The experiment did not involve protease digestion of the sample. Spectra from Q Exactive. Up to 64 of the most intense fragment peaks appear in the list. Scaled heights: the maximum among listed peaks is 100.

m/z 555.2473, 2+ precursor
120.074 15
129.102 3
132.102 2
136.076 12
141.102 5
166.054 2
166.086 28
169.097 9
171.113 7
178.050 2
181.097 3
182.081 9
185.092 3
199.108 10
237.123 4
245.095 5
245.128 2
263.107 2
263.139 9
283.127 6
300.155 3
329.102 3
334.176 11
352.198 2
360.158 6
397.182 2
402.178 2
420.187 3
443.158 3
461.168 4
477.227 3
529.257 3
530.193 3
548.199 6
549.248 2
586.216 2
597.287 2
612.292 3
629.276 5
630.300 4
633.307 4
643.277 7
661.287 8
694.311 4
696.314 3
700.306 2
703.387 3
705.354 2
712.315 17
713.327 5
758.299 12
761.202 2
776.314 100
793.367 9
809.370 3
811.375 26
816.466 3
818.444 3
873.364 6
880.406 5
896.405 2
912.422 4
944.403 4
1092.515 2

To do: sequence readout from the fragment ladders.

Neutral precursor mass: 1108.480 Da, from m/z 555.2473 at charge 2+.

The y ladder begins at 19.018 (water plus a proton) and is read from the C-terminus:
y1 166.086: +147.068 = F
y2 237.123: +71.037 = A
y3 334.176: +97.053 = P
From the final y ion to the full peptide (MH+): 775.31 = a stretch of undetermined residues

b ladder, starting at 1.007 for a proton, read from the N-terminus:
b2 245.095: +244.088 = a gap that could be D + E, or M(+15.99) + P
b4 461.168: +216.073 = a gap that could be D + T, or E + S
b5 548.199: +87.031 = S
b6 661.287: +113.088 = L/I
b7 776.314: +115.027 = D
b8 873.364: +97.050 = P
b9 944.403: +71.039 = A
End of the b ladder to MH+ - H2O: 147.07 = F

Partial sequence: (244.088 Da)(216.073 Da)SLDPAF. I and L are not distinguished.

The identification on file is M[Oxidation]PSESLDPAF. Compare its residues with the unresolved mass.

M[Oxidation]P accounts for the 244.088 gap (calc. 244.088).
SE accounts for the 216.073 gap (calc. 216.075).
Calculated mass 1108.475 Da; observed 1108.480 Da.

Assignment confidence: confident, 99%
Peak labels: [(166.09, "y1"), (237.12, "y2"), (334.18, "y3"), (245.10, "b2"), (461.17, "b4"), (548.20, "b5"), (661.29, "b6"), (776.31, "b7"), (873.36, "b8"), (944.40, "b9"), (181.10, "b2-CH4SO"), (443.16, "b4-H2O"), (530.19, "b5-H2O"), (597.29, "b6-CH4SO"), (643.28, "b6-H2O"), (712.32, "b7-CH4SO"), (758.30, "b7-H2O"), (809.37, "b8-CH4SO"), (880.41, "b9-CH4SO"), (141.10, "internal PA-CO"), (169.10, "internal PA"), (185.09, "internal PS"), (629.28, "internal PSESLD")]